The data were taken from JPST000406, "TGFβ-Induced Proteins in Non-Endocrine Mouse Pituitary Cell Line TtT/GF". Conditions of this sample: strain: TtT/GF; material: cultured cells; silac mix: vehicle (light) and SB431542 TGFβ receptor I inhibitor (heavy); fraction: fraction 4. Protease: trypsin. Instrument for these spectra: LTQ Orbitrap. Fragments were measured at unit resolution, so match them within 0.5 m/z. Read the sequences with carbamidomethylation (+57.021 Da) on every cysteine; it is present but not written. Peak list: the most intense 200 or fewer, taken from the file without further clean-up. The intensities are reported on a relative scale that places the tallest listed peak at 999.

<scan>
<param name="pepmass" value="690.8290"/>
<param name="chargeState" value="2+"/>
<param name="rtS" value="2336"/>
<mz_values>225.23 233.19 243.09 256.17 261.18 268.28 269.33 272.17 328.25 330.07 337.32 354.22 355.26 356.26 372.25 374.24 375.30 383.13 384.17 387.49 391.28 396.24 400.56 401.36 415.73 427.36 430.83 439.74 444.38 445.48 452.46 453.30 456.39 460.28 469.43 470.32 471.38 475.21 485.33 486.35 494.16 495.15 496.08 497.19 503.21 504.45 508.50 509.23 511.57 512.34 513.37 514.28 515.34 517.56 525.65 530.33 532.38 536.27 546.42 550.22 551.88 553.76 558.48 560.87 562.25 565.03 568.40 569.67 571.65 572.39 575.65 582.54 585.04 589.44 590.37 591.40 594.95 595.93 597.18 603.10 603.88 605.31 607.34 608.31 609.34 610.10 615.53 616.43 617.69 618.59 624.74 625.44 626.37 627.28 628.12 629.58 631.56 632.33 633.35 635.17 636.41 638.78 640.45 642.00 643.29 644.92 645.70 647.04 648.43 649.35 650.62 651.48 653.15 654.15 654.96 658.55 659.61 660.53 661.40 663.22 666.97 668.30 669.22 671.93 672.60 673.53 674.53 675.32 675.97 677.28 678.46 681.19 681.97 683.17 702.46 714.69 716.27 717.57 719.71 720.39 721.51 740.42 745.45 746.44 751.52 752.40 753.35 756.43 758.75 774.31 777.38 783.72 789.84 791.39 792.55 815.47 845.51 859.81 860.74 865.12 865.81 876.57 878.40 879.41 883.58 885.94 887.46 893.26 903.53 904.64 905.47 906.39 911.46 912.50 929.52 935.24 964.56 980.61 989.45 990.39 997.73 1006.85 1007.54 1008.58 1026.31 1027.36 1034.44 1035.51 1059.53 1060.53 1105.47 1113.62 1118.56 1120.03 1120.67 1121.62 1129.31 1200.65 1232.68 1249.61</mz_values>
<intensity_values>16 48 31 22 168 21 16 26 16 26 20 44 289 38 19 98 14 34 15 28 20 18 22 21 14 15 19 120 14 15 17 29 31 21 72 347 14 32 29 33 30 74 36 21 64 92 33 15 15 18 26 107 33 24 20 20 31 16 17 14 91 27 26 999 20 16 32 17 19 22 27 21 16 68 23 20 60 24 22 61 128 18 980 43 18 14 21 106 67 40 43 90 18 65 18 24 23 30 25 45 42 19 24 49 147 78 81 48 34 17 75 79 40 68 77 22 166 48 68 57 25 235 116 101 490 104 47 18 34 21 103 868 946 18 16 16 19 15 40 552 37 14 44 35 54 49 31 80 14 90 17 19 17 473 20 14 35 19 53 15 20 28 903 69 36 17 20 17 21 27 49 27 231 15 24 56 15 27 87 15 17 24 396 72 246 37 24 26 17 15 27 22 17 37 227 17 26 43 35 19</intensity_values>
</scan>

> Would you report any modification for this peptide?
Affirmative: a heavy SILAC label on R12.

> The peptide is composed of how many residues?
A total of 12 residues.

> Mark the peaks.
y10++	560.87
y5	607.34
p-H2O++	681.97
y8	878.40
y6	720.39
y7	791.39
y9	1007.54
y4	470.32
y3	355.26
b8	911.46
y10	1120.67
b2	261.18
b6-H2O	643.29
y8++	439.74
y11-H2O++	616.43
b3	374.24
y9++	504.45
y10-H2O++	551.88
y11++	625.44
b7	774.31
y9-H2O	989.45
b7-H2O	756.43
y8 isotope	879.41
b6	661.40
b4	503.21
a2	233.19
y5 isotope	608.31
b11	1200.65
y6 isotope	721.51
y11-NH3	1232.68
b2-H2O	243.09
b4-H2O	485.33
y4-NH3	453.30
b5-H2O	572.39
b10	1113.62
y2	268.28
y7 isotope	792.55
y10 isotope	1121.62
b8 isotope	912.50
y9-H2O isotope	990.39
y4 isotope	471.38
b3 isotope	375.30

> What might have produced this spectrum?
MELESALHDSSR[Label:13C(6)]
Estimated probability: 99%

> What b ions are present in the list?
b2, b3, b4, b6, b7, b8, b10 and b11.

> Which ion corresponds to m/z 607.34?
Peak m/z 607.34 -> y5: the last 5 residues (HDSSR), charge 1+.